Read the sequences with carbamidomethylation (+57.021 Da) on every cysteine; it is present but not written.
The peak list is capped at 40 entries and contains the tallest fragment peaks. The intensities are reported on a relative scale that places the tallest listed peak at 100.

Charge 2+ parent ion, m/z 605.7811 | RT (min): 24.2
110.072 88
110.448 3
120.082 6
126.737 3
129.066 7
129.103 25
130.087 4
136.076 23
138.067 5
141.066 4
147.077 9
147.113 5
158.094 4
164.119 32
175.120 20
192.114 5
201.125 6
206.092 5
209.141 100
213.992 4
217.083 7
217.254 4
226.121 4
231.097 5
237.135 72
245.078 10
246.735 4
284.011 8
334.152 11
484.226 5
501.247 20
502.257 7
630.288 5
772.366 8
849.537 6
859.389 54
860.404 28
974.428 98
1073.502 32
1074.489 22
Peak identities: a2 = 209.14; y8 = 974.43; imm(H) = 110.07; b2 = 237.14; y7 = 859.39; y9 = 1073.50; imm(Y) = 136.08; y1 = 175.12; y3 = 501.25; b3-H2O = 334.15; y6 = 772.37; y3-NH3 = 484.23; y4 = 630.29; y1-NH3 = 158.09
First choice: HVDSAAEYYR
Confidence: very strong
Theoretical neutral mass: 1209.5415 Da | Precursor error: +5.1 ppm | Source protein: Tenascin-X (TNXB, P22105) | Residues: 4137-4146 | Order taken from the database: none

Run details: organism=Homo sapiens. The spectra were recorded with HCD fragmentation.